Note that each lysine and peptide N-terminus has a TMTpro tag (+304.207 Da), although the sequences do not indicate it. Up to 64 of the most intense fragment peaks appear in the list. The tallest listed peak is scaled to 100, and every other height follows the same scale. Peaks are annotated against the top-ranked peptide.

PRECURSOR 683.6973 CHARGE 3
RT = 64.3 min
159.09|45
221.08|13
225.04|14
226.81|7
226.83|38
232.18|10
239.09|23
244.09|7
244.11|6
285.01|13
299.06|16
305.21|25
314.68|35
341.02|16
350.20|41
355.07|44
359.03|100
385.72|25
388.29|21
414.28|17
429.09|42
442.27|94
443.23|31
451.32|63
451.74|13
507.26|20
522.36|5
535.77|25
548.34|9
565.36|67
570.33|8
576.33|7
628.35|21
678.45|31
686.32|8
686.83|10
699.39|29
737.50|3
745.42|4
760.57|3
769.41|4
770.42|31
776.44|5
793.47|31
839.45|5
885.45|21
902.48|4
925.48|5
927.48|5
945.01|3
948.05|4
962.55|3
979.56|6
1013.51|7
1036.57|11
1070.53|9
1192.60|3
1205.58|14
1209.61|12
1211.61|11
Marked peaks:
451.32: y1 +K
565.36: y2 +N
678.45: y3 +L
793.47: y4 +D
979.56: y5 +W
1036.57: y6 +G
442.27: b1 +H
628.35: b2 +W
314.68: b2^2
699.39: b3 +A
350.20: b3^2
770.42: b4 +A
385.72: b4^2
885.45: b5 +N(+0.98)
443.23: b5^2
1013.51: b6 +Q
507.26: b6^2
1070.53: b7 +G
535.77: b7^2
686.32: b9^2 +WD
548.34: y2-NH3
776.44: y4-NH3
414.28: a1
244.09: internal N(+0.98)Q
244.11: internal GW
159.09: Imm-W
305.21: whole tag
686.83: b9^2 isotope
Suggested sequence: HWAAN(+0.98)QGWDLNK
Est. probability: 99%
Also possible: -
Theoretical neutral mass: 2048.0725 Da; Precursor error: -1.2 ppm; Cleavages seen: 11 of 11; Residues whose order the peaks leave open: none

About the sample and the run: Peptides were produced with trypsin as the protease. Measurements were performed with Orbitrap Fusion Lumos as the instrument.